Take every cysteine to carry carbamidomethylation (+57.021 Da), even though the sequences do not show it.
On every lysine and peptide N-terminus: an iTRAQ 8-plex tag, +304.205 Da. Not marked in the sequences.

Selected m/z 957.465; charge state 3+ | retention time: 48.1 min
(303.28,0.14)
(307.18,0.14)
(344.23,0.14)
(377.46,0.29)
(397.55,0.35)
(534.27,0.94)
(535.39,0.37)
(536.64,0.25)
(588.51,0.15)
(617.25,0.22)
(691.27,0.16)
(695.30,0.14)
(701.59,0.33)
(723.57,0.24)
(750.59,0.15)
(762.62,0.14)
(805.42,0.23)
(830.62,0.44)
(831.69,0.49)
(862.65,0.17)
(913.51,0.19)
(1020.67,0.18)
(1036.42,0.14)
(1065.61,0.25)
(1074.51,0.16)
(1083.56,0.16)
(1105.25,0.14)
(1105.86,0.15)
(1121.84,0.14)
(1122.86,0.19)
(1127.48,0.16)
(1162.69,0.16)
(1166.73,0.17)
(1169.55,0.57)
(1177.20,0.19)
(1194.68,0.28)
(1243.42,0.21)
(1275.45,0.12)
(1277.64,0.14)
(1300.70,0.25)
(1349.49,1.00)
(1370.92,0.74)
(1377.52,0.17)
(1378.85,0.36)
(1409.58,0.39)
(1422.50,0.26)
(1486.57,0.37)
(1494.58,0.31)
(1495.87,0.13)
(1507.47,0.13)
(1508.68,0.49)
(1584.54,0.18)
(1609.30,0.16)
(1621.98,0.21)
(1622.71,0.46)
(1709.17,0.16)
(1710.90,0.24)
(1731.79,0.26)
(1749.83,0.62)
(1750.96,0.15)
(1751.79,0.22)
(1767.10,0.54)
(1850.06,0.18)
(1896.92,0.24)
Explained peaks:
y4 534.27
y6 762.62
y9 1105.86
y10 1162.69
y12 1378.85
b3 588.51
b4 701.59
b5 830.62
b11 1621.98
b18++ 1169.55
y4 M+1 535.39
ID: ALVLELCCNDESGEDVEVPYVR
Assignment confidence: 0.90
Lower-ranked matches: -
Matched intensity: 22%
Cleavages seen: 9 of 21
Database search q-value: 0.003
Protein match: Ubiquitin-like modifier-activating enzyme 1 (Uba1, Q5U300)
Location: 1033-1054
Measured neutral mass: 2869.373 Da
Order taken from the database: A1-V3, L6-D10, E14-V16, E17-V18, P19-R22

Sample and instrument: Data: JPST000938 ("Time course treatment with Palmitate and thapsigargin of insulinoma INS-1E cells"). Sample: Rattus rattus. Conditions of this sample: material: INS-1E insulinoma cells; strain: INS-1E. Digestion protease: trypsin. Peptides were fragmented with CID and the spectra were recorded on LTQ Orbitrap Velos. Expect fragment mass errors of up to 0.5 m/z.